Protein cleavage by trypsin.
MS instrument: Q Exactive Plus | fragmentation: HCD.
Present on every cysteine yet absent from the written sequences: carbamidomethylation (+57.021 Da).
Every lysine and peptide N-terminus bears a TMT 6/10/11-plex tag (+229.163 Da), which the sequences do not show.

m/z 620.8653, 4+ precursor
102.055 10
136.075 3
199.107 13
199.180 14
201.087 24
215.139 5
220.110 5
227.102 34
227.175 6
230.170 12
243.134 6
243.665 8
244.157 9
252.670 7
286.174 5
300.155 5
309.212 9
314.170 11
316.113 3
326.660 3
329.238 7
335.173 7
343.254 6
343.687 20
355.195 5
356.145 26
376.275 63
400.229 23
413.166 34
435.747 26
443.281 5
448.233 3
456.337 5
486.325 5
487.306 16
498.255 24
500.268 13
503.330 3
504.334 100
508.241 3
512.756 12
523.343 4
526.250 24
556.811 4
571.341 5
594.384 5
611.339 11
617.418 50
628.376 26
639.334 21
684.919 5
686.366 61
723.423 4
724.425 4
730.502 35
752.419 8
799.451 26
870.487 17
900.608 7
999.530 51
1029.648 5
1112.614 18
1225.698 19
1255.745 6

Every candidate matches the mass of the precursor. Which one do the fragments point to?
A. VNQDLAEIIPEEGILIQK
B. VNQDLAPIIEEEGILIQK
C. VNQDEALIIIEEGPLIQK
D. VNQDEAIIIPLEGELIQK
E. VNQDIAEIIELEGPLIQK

A: VNQDLAEIIPEEGILIQK. Looking at matched b and y ions, we get 20 for A, 14 for B, 16 for C, 16 for D and 18 for E.

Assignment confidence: high
Explained peaks: {"102.06": "immonium E", "199.11": "int. PE-CO", "199.18": "int. II-CO", "201.09": "int. AE", "215.14": "int. EI-CO", "227.10": "int. PE", "227.18": "int. II", "230.17": "intact tag", "243.13": "int. EI", "244.16": "y2-NH3++", "252.67": "y2++", "300.16": "int. DLA", "309.21": "y3++", "314.17": "int. LAE", "316.11": "int. EEG", "329.24": "b1", "356.15": "int. PEE", "376.28": "y1", "413.17": "int. PEEG", "443.28": "b2", "486.33": "y2-H2O", "487.31": "y2-NH3", "504.33": "y2", "526.25": "int. PEEGI", "571.34": "b3", "617.42": "y3", "628.38": "y9++", "639.33": "int. PEEGIL", "684.92": "y10++", "686.37": "b4", "730.50": "y4", "799.45": "b5", "870.49": "b6", "900.61": "y6", "999.53": "b7", "1029.65": "y7", "1112.61": "b8", "1225.70": "b9", "1255.75": "y9"}